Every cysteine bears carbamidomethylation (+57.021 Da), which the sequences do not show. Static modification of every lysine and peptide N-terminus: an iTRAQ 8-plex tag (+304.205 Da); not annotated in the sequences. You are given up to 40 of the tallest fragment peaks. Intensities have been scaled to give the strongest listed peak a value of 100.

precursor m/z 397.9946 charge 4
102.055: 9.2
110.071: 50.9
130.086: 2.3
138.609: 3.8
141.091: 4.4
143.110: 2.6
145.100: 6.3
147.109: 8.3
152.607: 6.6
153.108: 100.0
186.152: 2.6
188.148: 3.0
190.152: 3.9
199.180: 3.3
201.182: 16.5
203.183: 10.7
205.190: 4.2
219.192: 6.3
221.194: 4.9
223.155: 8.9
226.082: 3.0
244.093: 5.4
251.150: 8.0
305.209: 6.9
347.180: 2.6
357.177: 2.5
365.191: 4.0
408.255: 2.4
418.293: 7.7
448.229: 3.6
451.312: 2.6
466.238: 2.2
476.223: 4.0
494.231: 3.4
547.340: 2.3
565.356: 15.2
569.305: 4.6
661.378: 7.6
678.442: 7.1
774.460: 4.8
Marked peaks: y1 = 451.312, y3 = 565.356, y4 = 678.442, y5(2+) = 408.255, b1 = 418.293, b2 = 547.340, b3 = 661.378, b4 = 774.460, int ENI = 357.177, int NIH = 365.191, int ENIH = 494.231, imm. E = 102.055, imm. H = 110.071, intact tag = 305.209
Ranked matches:
1. IENIHIGGK | confident, 99%
Modified residues: only the fixed ones; Monoisotopic mass: 1587.9558 Da; Cleavages seen: 7 of 8; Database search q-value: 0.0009; Species: Capra hircus; Measured neutral mass: 1587.949 Da; Residues the ladder does not order: none

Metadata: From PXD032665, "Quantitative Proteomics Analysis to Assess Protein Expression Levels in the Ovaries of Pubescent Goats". Organism of origin: Capra hircus. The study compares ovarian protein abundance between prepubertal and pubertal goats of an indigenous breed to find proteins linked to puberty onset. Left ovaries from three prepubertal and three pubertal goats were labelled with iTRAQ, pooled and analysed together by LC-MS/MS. Sample conditions: strain: Anhui white goat; material: ovary; itraq mix: prepubertal and pubertal ovaries. Digestion protease: trypsin. MS/MS acquired on Q Exactive HF.